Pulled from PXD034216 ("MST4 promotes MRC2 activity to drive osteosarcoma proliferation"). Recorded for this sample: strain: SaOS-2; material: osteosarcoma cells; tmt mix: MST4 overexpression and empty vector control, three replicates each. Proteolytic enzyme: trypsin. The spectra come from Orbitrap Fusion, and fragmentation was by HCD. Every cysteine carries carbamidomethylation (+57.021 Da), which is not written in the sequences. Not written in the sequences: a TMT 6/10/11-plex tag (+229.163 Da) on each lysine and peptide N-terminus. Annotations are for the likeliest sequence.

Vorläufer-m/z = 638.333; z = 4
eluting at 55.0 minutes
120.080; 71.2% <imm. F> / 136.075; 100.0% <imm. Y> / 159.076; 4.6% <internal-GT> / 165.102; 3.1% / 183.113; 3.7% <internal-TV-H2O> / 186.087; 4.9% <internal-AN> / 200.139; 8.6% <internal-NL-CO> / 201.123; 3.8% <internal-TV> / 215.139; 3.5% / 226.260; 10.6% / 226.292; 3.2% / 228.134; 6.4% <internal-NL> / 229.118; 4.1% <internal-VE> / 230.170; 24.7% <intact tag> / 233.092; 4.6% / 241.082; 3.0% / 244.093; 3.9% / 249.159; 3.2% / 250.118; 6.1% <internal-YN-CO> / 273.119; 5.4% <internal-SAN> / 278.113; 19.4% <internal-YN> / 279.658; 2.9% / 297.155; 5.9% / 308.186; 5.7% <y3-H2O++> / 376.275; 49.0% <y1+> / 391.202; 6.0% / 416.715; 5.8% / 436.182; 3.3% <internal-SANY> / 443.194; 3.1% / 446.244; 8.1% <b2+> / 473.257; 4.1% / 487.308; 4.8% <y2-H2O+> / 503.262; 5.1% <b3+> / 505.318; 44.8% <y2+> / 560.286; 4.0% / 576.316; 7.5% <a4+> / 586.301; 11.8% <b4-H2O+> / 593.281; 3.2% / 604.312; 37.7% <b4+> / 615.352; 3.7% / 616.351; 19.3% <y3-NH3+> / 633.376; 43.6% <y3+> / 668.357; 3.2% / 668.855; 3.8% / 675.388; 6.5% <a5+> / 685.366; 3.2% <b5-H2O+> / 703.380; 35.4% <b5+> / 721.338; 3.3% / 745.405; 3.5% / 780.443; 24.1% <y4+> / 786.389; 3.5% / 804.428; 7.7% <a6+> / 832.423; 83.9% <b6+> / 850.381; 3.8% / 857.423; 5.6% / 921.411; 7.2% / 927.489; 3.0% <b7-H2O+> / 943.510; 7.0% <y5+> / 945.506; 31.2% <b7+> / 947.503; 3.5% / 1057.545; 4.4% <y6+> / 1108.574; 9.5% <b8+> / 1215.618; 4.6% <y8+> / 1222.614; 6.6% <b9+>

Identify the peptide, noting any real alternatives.
TDGTVEIYNLSANYFQEK
Certainty: 99%